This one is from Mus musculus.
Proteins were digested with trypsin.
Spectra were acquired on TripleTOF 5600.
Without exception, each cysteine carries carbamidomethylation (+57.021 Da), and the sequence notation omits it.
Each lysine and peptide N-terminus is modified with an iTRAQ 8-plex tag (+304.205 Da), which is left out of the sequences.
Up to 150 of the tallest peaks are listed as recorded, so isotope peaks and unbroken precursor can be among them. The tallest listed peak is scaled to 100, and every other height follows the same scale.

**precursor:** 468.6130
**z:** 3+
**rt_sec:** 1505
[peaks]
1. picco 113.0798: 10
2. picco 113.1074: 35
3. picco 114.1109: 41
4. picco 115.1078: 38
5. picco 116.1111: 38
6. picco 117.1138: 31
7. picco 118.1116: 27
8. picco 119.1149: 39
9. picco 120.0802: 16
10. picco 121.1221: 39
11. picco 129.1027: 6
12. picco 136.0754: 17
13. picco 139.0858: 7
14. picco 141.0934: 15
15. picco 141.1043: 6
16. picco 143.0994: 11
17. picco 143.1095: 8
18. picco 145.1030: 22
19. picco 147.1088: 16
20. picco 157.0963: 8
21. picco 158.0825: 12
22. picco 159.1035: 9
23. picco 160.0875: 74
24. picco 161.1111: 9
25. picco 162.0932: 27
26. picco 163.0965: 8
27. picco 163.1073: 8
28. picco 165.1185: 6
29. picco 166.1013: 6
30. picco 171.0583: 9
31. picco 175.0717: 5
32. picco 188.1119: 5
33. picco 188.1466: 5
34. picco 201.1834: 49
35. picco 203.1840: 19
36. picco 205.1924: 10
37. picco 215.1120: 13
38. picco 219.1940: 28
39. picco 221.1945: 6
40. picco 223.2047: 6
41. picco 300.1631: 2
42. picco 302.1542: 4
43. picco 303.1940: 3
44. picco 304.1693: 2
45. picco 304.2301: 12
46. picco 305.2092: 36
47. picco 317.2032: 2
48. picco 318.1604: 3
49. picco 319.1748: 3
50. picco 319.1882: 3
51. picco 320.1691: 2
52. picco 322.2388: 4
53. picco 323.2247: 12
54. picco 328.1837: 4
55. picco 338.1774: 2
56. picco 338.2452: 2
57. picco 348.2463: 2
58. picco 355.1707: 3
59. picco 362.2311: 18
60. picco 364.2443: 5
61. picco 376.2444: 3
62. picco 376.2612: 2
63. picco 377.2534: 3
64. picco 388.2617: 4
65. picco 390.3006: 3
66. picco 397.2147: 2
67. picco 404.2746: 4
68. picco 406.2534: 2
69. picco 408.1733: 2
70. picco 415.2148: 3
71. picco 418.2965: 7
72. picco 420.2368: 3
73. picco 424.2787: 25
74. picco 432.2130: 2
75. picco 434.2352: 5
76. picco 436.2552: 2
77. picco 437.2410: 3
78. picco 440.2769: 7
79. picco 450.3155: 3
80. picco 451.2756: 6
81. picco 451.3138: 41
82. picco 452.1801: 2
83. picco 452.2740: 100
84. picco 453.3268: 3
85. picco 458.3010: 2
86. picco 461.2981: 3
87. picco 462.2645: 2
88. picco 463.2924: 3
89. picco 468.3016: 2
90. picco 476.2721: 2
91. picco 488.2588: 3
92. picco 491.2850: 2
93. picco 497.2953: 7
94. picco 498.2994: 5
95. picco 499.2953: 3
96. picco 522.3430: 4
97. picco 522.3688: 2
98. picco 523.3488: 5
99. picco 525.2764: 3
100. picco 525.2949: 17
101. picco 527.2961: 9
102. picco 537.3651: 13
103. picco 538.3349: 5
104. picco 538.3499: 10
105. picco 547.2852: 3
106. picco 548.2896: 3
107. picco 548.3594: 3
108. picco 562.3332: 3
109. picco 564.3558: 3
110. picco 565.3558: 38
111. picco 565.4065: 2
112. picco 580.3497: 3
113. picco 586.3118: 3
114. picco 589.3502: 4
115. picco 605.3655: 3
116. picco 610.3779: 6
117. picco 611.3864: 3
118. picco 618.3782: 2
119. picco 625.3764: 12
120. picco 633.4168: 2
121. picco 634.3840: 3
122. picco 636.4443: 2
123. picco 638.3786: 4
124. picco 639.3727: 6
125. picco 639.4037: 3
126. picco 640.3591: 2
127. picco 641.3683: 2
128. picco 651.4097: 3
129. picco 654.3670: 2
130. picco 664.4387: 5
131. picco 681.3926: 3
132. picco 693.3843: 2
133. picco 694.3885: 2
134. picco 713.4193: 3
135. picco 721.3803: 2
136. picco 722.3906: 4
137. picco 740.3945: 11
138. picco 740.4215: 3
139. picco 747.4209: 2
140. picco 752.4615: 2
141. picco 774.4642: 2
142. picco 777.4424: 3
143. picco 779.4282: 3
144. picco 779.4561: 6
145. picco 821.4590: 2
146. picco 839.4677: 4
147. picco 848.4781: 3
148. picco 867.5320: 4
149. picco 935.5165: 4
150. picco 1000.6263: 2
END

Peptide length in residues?
Residue count: 7.

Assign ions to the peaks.
451.3138 = y1, 538.3499 = y2, 625.3764 = y3, 740.4215 = y4, 839.4677 = y5, 420.2368 = y5++, 452.2740 = b1, 565.3558 = b2, 664.4387 = b3, 779.4561 = b4, 722.3906 = y4-H2O, 821.4590 = y5-H2O, 848.4781 = b5-H2O, 935.5165 = b6-H2O, 424.2787 = a1, 537.3651 = a2, 636.4443 = a3, 328.1837 = int. IVD, 415.2148 = int. IVDS, 305.2092 = whole tag, 113.1074 = tag reporter, 114.1109 = tag reporter, 115.1078 = tag reporter, 116.1111 = tag reporter, 117.1138 = tag reporter, 118.1116 = tag reporter, 119.1149 = tag reporter, 121.1221 = tag reporter

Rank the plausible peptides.
* FIVDSSK | near certain

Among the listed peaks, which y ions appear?
y1, y2, y3, y4 and y5.

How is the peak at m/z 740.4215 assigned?
The peak at m/z 740.4215 belongs to y4, i.e. the last 4 residues (DSSK), charge 1+.

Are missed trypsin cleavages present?
Zero missed sites.

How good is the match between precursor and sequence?
Theory gives m/z 468.6167; the error is then -7.8 ppm.